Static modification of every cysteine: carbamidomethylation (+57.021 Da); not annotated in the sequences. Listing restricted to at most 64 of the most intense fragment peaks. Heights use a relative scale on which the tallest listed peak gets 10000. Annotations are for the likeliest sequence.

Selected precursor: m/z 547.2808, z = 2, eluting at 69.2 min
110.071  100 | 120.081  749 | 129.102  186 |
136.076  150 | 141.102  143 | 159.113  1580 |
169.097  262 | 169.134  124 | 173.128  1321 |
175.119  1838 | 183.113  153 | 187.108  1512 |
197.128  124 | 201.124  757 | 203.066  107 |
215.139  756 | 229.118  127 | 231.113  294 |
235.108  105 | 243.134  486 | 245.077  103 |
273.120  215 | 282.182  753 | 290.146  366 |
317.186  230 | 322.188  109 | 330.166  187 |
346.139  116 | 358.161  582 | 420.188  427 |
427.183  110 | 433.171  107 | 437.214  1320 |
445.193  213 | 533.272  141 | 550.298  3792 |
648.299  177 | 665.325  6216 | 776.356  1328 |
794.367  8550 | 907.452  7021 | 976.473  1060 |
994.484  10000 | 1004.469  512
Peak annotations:
- 175.119: y1 +R
- 290.146: y2 +D
- 437.214: y3 +F
- 550.298: y4 +L
- 665.325: y5 +D
- 794.367: y6 +E
- 907.452: y7 +L
- 994.484: y8 +S
- 187.108: b2 +VS
- 273.120: y2-NH3
- 420.188: y3-NH3
- 533.272: y4-NH3
- 648.299: y5-NH3
- 776.356: y6-H2O
- 976.473: y8-H2O
- 169.097: b2-H2O
- 282.182: b3-H2O
- 159.113: a2
- 173.128: internal SL-CO
- 183.113: internal SL-H2O
- 201.124: internal SL
- 215.139: internal LE-CO
- 229.118: internal DL
- 243.134: internal LE
- 245.077: internal ED
- 330.166: internal SLE
- 358.161: internal LED
- 445.193: internal SLED
- 120.081: imm. F
Candidate: VSLEDLFDR
How sure: confident, 99%
Lower-ranked matches: none
Elemental formula: C48H76N12O17; Calculated monoisotopic mass: 1092.5451 Da; Matched intensity: 95%; Precursor neutral mass: 1092.547 Da; Order not fixed by the main ion series: none

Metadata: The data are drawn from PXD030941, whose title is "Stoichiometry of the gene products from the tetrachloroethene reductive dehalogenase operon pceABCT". Digestion of the proteins employed trypsin. Instrument used: Orbitrap Exploris 480.